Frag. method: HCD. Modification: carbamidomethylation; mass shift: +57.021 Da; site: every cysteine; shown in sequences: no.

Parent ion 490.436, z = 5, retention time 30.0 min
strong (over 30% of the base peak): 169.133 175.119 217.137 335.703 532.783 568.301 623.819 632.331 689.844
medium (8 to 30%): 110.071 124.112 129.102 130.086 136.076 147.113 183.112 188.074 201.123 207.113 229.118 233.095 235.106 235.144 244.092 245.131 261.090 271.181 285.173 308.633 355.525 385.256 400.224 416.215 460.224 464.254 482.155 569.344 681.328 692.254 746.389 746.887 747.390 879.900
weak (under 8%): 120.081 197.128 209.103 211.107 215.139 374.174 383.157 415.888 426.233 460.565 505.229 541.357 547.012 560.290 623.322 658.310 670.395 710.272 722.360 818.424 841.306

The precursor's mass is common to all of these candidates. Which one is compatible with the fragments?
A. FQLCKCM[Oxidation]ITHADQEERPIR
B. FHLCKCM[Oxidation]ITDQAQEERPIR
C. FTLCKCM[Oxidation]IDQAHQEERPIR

FTLCKCM[Oxidation]IDQAHQEERPIR, listed as C. Matched b and y ions stand at 8 for A, 8 for B and 14 for C.

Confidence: very high, 99%
Peak labels:
110.071 → Imm-H
120.081 → Imm-F
175.119 → y1+
197.128 → int. TL-H2O
201.123 → int. ID-CO
209.103 → int. AH
215.139 → int. TL
229.118 → int. ID
244.092 → int. DQ
271.181 → y4++
335.703 → y5++
355.525 → y8+++
385.256 → y3+
400.224 → y6++
464.254 → y7++
532.783 → y8++
541.357 → y4+
568.301 → y9++
623.322 → y10-H2O++
623.819 → y10-NH3++
632.331 → y10++
670.395 → y5+
681.328 → y11-NH3++
689.844 → y11++
746.389 → y12++
746.887 → y12++ isotope
747.390 → y12++ 2nd isotope